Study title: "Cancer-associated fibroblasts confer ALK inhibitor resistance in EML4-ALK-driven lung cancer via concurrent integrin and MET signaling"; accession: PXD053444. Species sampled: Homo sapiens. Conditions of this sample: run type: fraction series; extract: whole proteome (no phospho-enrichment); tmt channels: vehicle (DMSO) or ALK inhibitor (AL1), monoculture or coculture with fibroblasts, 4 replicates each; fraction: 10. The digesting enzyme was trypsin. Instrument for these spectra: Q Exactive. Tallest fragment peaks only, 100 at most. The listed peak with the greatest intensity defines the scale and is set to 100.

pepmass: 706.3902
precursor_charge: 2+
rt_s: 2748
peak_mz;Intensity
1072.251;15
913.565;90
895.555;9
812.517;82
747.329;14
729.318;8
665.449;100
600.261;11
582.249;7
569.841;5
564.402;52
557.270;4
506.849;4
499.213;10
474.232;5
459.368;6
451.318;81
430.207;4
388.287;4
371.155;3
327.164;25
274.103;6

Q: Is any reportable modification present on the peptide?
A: Yes, the peptide carries a TMTpro tag on K10.

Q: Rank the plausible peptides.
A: SGEPQTFTLK[+304.2071]
Certainty: near certain, 99%
Other possibilities: none in contention

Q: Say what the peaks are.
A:
ion	m/z
y1	451.318
y2	564.402
y3	665.449
y4	812.517
y5	913.565
y7^2+	569.841
b3	274.103
b4	371.155
b5	499.213
b6	600.261
b7	747.329
y5-18	895.555
b6-18	582.249
b7-18	729.318
int PQT	327.164
int PQTF	474.232

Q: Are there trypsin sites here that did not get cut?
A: There are none.

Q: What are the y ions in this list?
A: y1, y2, y3, y4, y5 and y7.

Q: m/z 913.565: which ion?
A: Peak m/z 913.565 -> y5: the last 5 residues (TFTLK), charge 1+.

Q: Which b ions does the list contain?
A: b3, b4, b5, b6 and b7.